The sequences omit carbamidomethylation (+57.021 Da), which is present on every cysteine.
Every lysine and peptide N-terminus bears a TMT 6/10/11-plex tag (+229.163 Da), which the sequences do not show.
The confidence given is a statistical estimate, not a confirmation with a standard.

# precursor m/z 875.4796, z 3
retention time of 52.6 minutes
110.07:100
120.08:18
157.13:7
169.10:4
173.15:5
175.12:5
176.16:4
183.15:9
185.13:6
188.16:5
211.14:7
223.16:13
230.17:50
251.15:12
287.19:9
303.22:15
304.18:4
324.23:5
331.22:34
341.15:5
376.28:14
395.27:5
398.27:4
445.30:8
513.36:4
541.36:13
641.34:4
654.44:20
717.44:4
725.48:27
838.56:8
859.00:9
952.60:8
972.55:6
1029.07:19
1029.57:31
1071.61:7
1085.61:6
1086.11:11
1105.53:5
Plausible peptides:
  TPILAINPIDRPGEPENLHIAD: very likely
PTMs: only the fixed ones | Monoisotopic mass: 2623.4173 Da | Error: -0.1 ppm | Bonds covered: 10 of 21 | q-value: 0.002 | From protein: Titin (Ttn, A2ASS6) | Neutral mass: 2623.417 Da | Residues whose order the peaks leave open: P2-I3, P8-R11, P12-E14, P15-N17, H19-D22
Ions assigned:
110.07,imm H
157.13,LA-CO internal
183.15,PI-CO internal
185.13,LA internal
211.14,PI internal
223.16,LH-CO internal
230.17,intact tag
251.15,LH internal
303.22,a1+
324.23,PIL internal
331.22,b1+
341.15,PEN internal
395.27,PILA internal
513.36,a3+
541.36,b3+
654.44,b4+
717.44,b11++
725.48,b5+
838.56,b6+
859.00,b14++
952.60,b7+
1029.07,b17++
1029.57,b17++ 13C
1085.61,b18++
1086.11,b18++ 13C

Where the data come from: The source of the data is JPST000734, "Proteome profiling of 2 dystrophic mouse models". The analysed material came from Mus musculus. Conditions of this sample: strain: C57BL/6 background; material: tibialis anterior muscle; health: mixed: healthy and Duchenne muscular dystrophy models; multiplexed genotypes: wild type, mdx, mdx52 (3 mice each); fraction: IEF fraction 43. The proteins underwent trypsin digestion. The mass spectrometer used was Q Exactive, with HCD as the fragmentation method.